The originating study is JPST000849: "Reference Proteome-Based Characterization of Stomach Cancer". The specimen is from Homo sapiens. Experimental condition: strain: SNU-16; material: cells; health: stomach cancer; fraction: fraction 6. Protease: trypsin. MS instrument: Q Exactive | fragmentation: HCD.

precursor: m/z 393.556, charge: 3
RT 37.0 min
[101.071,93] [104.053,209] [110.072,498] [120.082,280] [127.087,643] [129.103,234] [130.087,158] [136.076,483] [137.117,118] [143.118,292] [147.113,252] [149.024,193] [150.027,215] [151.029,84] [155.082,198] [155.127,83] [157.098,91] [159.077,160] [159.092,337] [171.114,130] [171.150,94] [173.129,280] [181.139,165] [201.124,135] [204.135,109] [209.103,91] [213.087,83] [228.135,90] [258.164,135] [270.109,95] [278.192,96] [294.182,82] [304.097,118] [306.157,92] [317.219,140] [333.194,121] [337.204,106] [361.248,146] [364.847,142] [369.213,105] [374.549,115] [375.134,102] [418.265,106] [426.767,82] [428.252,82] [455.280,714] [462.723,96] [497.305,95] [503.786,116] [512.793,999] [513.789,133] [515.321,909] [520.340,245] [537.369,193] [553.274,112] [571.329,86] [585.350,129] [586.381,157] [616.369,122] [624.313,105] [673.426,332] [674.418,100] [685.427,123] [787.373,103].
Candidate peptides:
* GPDGMALPR(+6)PR(+6) (prob. 99%)
PTMs: a heavy SILAC label on R9 and a heavy SILAC label on R11
Formula: C37[13C]12H83N17O14S
Matched intensity: 35%
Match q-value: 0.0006
Protein match: Major vault protein (MVP, Q14764)
Location: 613-623
Protein's organism: Homo sapiens
Stretches of unproven order: A6-L7, P8-R9
Ions assigned: 181.139 y1, 278.192 y2, 537.369 y4, 361.248 y6^2+, 426.767 y7^2+, 455.280 y8^2+, 512.793 y9^2+, 374.549 y10^3+, 155.082 b2, 270.109 b3, 520.340 y4-17, 317.219 y5-17^2+, 503.786 y9-18^2+, 127.087 a2, 304.097 DGM internal, 375.134 DGMA internal, 104.053 imm. M